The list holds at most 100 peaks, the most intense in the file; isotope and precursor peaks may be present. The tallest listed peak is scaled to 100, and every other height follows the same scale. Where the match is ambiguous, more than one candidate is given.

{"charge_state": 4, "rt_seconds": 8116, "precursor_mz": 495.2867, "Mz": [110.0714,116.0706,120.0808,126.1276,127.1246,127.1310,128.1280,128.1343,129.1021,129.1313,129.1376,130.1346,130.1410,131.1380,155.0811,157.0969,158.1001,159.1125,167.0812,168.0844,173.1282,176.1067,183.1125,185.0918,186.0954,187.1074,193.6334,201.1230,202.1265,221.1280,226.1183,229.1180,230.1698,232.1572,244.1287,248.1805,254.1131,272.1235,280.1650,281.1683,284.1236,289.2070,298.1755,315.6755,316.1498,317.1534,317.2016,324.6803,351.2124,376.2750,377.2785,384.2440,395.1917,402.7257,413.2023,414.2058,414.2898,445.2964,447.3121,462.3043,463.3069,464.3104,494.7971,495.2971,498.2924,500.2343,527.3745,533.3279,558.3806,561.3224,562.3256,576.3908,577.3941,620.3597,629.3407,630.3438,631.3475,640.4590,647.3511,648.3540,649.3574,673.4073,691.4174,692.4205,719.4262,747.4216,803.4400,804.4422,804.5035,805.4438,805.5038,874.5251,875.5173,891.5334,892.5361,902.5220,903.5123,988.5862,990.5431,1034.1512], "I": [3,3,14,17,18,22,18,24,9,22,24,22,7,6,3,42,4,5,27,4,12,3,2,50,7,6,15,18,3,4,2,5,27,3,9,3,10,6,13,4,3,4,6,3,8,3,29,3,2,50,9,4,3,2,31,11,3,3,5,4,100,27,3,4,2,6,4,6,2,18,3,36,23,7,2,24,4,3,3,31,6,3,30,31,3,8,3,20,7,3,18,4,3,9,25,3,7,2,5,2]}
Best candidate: (+229.16)-SPFSVGVSPSLDLSK(+229.16)
Certainty: high, 99%
PTMs: a TMT 6/10/11-plex tag on the N-terminus and a TMT 6/10/11-plex tag on K15
Calculated mass: 1977.1188 Da
Precursor mass error: -0.6 ppm
Intensity explained: 85%
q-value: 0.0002
Stretches of unproven order: P2-F3
Fragment annotation: 376.28 -> y1; 463.31 -> y2; 232.16 -> y2^2+; 576.39 -> y3; 691.42 -> y4; 804.50 -> y5; 891.53 -> y6; 988.59 -> y7; 317.20 -> b1; 561.32 -> b3; 648.35 -> b4; 747.42 -> b5; 804.44 -> b6; 903.51 -> b7; 990.54 -> b8; 445.30 -> y2-18; 558.38 -> y3-18; 673.41 -> y4-18; 630.34 -> b4-18; 289.21 -> a1; 533.33 -> a3; 620.36 -> a4; 719.43 -> a5; 875.52 -> a7; 129.10 -> internal VG-28; 157.10 -> internal VG; 159.11 -> internal SV-28; 167.08 -> internal SP-18; 173.13 -> internal SL-28; 183.11 -> internal SL-18; 185.09 -> internal SP; 187.11 -> internal SV; 201.12 -> internal SL; 226.12 -> internal SVG-18; 229.12 -> internal LD; 244.13 -> internal SVG; 254.11 -> internal SPS-18; 272.12 -> internal SPS; 280.17 -> internal PSL-18; 298.18 -> internal PSL; 316.15 -> internal SLD; 413.20 -> internal PSLD; 120.08 -> immonium F; 230.17 -> whole tag; 126.13 -> tag reporter; 127.12 -> tag reporter; 127.13 -> tag reporter; 128.13 -> tag reporter; 128.13 -> tag reporter; 129.13 -> tag reporter; 129.14 -> tag reporter; 130.13 -> tag reporter; 130.14 -> tag reporter; 131.14 -> tag reporter; 158.10 -> internal VG isotope; 168.08 -> internal SP-18 isotope; 186.10 -> internal SP isotope; 202.13 -> internal SL isotope; 281.17 -> internal PSL-18 isotope; 317.15 -> internal SLD isotope; 377.28 -> y1 isotope; 414.21 -> internal PSLD isotope; 464.31 -> y2 isotope; 562.33 -> b3 isotope; 577.39 -> y3 isotope; 631.35 -> b4-18 isotope; 649.36 -> b4 isotope; 805.44 -> b6 isotope

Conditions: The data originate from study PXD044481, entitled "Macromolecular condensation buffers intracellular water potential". This sample is of Mus musculus origin. Recorded for this sample: material: primary lung fibroblasts; tmt channels: control, hypoosmotic, hyperosmotic, low temperature, high temperature (duplicates) mixed in one run. The digest was prepared with trypsin. These are HCD spectra acquired on Q Exactive.